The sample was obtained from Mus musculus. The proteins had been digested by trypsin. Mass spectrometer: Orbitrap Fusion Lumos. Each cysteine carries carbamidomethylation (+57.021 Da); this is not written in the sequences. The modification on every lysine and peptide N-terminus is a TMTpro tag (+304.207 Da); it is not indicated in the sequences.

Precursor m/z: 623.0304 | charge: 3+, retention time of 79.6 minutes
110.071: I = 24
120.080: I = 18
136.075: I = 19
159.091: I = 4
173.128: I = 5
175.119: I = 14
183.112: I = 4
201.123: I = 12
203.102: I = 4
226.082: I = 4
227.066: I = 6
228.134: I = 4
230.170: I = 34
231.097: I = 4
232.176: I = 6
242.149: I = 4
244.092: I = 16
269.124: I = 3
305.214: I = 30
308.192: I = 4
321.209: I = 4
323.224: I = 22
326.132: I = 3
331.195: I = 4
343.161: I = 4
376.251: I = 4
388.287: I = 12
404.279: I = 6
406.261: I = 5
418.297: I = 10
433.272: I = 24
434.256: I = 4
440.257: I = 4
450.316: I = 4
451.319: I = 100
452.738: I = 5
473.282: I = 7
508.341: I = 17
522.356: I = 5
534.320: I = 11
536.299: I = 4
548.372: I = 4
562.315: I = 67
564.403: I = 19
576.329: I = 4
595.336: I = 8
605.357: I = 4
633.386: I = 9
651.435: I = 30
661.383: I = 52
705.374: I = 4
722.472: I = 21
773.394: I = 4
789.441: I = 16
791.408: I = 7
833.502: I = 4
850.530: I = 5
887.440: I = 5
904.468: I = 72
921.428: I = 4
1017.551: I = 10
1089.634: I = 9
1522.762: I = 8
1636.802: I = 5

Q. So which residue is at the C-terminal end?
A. Lysine, symbol K.

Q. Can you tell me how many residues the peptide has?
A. The peptide has 11 residues.

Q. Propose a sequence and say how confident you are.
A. QEVQDLQASLK
Certainty: almost certain

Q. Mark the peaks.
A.
451.319: y1
564.403: y2
651.435: y3
722.472: y4
850.530: y5
433.272: b1
562.315: b2
661.383: b3
789.441: b4
904.468: b5
1017.551: b6
833.502: y5-NH3
595.336: y8-NH3++
887.440: b5-NH3
534.320: a2
633.386: a3
173.128: internal SL-CO
183.112: internal SL-H2O
201.123: internal SL
228.134: internal VQ
242.149: internal LQ
244.092: internal QD
343.161: internal VQD
305.214: intact tag